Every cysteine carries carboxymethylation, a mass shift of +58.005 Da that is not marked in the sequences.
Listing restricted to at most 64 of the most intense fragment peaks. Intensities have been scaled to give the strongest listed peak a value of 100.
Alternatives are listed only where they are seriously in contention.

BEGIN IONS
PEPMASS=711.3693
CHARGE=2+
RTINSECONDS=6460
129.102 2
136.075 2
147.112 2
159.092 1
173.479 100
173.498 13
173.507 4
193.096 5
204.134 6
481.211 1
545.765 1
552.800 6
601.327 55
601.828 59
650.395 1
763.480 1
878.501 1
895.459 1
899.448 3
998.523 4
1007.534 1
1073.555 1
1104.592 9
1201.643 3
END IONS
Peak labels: {"y1": 147.11, "y2": 204.13, "y6": 650.40, "y7": 763.48, "y8": 878.50, "y9": 1007.53, "y10": 1104.59, "y10^2+": 552.80, "y11": 1201.64, "y11^2+": 601.33, "y1-H2O": 129.10, "a2": 193.10, "immonium Y": 136.08, "y11^2+ isotope": 601.83}
Proposed peptides: {"GYPPEDIFSLVGK": "99%"}
Formula: C67H100N14O20 | Monoisotopic mass: 1420.7238 Da | Precursor error: +0.2 ppm | Backbone bonds with an ion: 8 of 12 | Residues the ladder does not order: G1-Y2, F8-V11

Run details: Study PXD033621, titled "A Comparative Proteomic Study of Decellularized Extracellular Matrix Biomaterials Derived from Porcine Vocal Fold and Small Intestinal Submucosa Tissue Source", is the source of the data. Sample species: Sus scrofa. Recorded for this sample: material: vocal fold; treatment: decellularized. The proteins underwent trypsin digestion. Data were collected on Orbitrap Fusion.